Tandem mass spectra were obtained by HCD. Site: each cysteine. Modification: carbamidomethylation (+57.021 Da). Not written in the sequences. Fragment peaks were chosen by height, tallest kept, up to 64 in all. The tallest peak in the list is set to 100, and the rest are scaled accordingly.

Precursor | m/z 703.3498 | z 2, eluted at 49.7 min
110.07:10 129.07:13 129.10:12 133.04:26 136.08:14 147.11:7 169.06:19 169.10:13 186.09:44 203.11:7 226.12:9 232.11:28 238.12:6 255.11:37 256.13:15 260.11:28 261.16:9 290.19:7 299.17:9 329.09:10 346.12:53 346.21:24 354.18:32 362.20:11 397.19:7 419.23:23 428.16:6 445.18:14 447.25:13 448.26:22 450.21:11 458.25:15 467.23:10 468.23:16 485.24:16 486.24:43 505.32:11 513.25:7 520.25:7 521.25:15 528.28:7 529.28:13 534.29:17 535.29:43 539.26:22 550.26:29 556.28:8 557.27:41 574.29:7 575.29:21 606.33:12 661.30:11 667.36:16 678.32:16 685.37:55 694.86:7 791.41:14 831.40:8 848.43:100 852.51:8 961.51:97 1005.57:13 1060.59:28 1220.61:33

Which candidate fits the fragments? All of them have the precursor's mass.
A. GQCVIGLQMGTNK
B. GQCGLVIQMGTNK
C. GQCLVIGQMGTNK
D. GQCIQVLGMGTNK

Pick A, GQCVIGLQMGTNK.

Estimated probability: 99%
Interpreted peaks: 848.43 y8, 961.51 y9, 346.12 b3, 186.09 b2, 1220.61 y11, 550.26 y5, 260.11 int CV, 232.11 int CV-28, 1060.59 y10, 133.04 imm C(cam), 419.23 y4, 169.06 b2-17, 678.32 y6, 791.41 y7, 445.18 b4, 129.10 y1-18, 661.30 y6-17, 362.20 y3, 329.09 b3-17, 299.17 int GLQ, 261.16 y2, 831.40 y8-17, 147.11 y1, 428.16 b4-17